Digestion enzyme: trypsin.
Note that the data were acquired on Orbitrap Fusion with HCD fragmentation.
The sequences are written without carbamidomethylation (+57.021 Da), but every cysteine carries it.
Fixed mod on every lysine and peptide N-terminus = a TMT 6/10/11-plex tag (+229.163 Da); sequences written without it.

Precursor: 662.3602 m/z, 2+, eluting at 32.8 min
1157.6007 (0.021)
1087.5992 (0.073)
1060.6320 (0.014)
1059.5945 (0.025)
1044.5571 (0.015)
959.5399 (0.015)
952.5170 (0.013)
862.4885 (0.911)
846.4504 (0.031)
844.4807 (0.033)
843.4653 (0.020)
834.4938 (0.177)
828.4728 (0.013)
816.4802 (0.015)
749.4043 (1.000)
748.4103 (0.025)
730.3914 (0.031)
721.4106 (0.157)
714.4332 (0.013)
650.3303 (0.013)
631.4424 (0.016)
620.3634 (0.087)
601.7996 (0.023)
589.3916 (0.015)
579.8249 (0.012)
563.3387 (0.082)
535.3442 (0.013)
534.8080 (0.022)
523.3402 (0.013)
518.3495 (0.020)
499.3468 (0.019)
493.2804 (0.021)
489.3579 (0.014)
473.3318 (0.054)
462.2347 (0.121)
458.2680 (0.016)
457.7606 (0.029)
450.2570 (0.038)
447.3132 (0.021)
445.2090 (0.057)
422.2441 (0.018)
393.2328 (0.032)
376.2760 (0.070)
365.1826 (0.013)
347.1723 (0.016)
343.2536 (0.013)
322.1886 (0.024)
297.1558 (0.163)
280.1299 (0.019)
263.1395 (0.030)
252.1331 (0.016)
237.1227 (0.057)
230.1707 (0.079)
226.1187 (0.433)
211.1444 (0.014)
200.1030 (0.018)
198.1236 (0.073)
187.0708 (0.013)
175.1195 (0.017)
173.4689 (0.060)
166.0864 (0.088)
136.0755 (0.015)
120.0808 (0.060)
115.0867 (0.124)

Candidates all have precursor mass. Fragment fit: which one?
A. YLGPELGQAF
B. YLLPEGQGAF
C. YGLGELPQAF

Option C.

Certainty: firm
Identified fragments:
- 120.0808: imm. F
- 136.0755: imm. Y
- 166.0864: y1
- 187.0708: GE internal
- 198.1236: PQ-CO internal
- 200.1030: QA internal
- 211.1444: LP internal
- 226.1187: PQ internal
- 230.1707: whole tag
- 237.1227: y2
- 297.1558: PQA internal
- 347.1723: y3-H2O
- 365.1826: y3
- 393.2328: b1
- 445.2090: y4-NH3
- 450.2570: b2
- 462.2347: y4
- 535.3442: a3
- 563.3387: b3
- 620.3634: b4
- 721.4106: a5
- 749.4043: b5
- 834.4938: a6
- 844.4807: b6-H2O
- 862.4885: b6
- 959.5399: b7
- 1087.5992: b8